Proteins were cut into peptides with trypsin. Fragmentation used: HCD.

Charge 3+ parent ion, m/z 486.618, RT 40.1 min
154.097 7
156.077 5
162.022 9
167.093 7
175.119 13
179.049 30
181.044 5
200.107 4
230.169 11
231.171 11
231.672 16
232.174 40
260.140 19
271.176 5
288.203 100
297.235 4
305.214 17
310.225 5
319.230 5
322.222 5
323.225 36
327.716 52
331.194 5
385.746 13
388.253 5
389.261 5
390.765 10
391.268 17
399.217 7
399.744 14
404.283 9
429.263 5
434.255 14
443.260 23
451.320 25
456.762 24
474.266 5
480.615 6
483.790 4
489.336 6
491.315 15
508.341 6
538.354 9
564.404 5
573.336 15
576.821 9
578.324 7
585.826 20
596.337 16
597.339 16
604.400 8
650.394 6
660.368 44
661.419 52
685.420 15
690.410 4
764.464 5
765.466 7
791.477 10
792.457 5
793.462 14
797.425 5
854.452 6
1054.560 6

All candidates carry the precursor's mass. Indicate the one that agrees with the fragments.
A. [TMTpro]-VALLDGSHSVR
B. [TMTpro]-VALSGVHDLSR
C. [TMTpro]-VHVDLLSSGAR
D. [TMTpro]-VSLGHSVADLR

D fits best. Matched ions (b and y): 3 for A, 3 for B, 5 for C and 16 for D.

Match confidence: near certain
Annotation: 175.119 -> y1 | 271.176 -> y2-17 | 288.203 -> y2 | 305.214 -> tag ion | 399.217 -> y7^2+ | 399.744 -> b5^2+ | 404.283 -> b1 | 434.255 -> b6-18^2+ | 443.260 -> b6^2+ | 474.266 -> y4 | 480.615 -> parent-18^3+ | 483.790 -> b7-18^2+ | 491.315 -> b2 | 573.336 -> y5 | 576.821 -> b9-18^2+ | 585.826 -> b9^2+ | 604.400 -> b3 | 660.368 -> y6 | 661.419 -> b4 | 797.425 -> y7 | 854.452 -> y8 | 1054.560 -> y10